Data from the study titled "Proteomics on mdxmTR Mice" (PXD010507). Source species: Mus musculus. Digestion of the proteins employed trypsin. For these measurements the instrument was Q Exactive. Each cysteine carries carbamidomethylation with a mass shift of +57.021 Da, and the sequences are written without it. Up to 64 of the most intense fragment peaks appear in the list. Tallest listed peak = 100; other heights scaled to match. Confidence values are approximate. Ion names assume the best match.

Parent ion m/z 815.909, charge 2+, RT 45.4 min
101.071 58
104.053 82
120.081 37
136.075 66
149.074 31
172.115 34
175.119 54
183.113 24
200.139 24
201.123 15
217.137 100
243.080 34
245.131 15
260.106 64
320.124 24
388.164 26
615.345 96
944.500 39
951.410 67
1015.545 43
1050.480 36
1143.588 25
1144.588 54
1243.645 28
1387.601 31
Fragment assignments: 101.071: Imm-Q, 104.053: Imm-M, 175.119: y1, 183.113: SL-H2O internal, 201.123: SL internal, 243.080: b2-NH3, 260.106: b2, 388.164: b3, 615.345: y5, 944.500: y8, 1015.545: y9, 1144.588: y10, 1243.645: y11
Plausible peptides: {"MQQVEASLQ[Deamidated]PETLR": 0.95}
Calculated monoisotopic mass: 1629.8032 Da; Explained intensity: 56%; Cleavages seen: 7 of 13; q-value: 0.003; Precursor neutral mass: 1629.803 Da; Stretches of unproven order: M1-Q2, S7-Q9, P10-L13